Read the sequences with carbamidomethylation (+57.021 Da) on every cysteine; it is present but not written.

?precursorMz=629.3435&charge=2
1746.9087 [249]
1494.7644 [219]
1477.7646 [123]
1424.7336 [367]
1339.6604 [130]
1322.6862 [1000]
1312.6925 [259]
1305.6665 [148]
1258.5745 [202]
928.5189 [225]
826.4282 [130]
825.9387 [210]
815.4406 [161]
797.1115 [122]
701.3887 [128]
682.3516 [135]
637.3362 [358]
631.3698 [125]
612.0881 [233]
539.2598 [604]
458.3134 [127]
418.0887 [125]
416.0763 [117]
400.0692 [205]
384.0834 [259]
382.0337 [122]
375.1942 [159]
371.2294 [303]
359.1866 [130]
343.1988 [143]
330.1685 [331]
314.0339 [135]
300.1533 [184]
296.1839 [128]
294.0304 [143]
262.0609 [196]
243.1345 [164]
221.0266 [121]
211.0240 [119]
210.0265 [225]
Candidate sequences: {"SIELNNEGILR": "90%"}
Mods: none | Elemental formula: C53H92N16O19 | Calculated mass: 1256.6725 Da | Error: -0.0 ppm | Share of listed intensity explained: 11% | Cleavages seen: 4 of 10 | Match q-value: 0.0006 | Observed mass: 1256.672 Da | Residues whose order the peaks leave open: S1-E3, N6-E7, G8-R11
Annotated peaks: b3 330.17 | y4 458.31 | y6 701.39 | y7 815.44 | y8 928.52

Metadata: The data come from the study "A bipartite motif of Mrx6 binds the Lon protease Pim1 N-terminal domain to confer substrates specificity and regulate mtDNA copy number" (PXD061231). In terms of species, the sample is from Saccharomyces cerevisiae. Conditions of this sample: material: mitochondria. The sample was digested using trypsin. Instrument used: impact II. Multiply charged fragments may be listed at their singly charged m/z, since the data were charge-deconvoluted.